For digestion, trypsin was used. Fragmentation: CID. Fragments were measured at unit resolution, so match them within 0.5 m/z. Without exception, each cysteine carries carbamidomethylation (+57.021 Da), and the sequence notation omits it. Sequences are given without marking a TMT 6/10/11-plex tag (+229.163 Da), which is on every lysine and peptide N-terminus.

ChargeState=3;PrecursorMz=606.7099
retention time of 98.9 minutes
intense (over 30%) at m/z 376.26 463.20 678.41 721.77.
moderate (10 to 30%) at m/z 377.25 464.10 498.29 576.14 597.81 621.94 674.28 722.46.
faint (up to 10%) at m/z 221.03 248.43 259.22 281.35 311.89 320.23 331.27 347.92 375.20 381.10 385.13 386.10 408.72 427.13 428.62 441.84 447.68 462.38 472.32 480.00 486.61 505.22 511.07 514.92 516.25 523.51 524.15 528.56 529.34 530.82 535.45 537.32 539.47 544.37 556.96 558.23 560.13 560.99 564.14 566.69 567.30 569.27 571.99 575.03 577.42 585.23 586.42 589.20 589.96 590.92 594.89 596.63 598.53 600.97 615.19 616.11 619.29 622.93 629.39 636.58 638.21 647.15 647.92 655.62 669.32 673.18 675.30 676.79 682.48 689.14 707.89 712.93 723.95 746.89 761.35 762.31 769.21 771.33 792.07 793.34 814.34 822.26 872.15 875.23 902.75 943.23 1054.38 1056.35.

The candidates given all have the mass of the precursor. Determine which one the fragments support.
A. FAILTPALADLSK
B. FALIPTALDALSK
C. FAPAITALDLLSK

Choice B, FALIPTALDALSK. Tally of matched b and y ions: 13 for A, 15 for B and 7 for C.

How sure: probable, 85%
Lower-ranked matches: FALLPTALDALSK - outside chance, 10%
Peak identities (top candidate): y_1+ = 376.26, y_2+ = 463.20, y_2+ M+1 = 464.10, b_7++ = 472.32, y_8++ = 524.15, y_3-H2O+ = 558.23, y_3+ = 576.14, b_9++ = 586.42, b_10++ = 621.94, b_4+ = 674.28, b_4+ M+1 = 675.30, b_11++ = 678.41, b_12++ or y_12++ = 721.77, y_5+ = 762.31